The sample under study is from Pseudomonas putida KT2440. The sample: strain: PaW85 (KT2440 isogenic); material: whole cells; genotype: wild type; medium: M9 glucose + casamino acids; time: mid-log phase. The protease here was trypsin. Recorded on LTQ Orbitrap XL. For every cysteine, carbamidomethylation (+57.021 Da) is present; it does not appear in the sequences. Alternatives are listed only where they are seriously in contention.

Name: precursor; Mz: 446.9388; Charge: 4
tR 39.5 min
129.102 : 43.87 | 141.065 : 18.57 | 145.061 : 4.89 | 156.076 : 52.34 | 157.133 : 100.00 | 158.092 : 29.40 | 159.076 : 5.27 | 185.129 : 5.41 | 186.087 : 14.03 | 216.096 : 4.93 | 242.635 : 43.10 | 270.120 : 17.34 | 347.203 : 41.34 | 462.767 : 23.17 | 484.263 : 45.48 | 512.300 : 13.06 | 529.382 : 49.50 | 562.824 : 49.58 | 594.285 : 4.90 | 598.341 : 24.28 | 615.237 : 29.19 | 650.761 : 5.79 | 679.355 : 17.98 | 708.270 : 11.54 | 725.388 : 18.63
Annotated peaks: 156.076 y1, 270.120 y2, 615.237 y11^2, 650.761 y12^2, 708.270 y13^2, 185.129 b2, 157.133 a2, 186.087 int. AGG
Peptide matches:
#1 ALNADAGGGHDHMHMNH (90%)
Molecular formula: C71H105N27O24S2 | Calculated monoisotopic mass: 1783.7267 Da | Precursor mass error: -0.3 ppm | Intensity explained: 35% | Cleavages seen: 6 of 16 | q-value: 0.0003 | Organism: Pseudomonas putida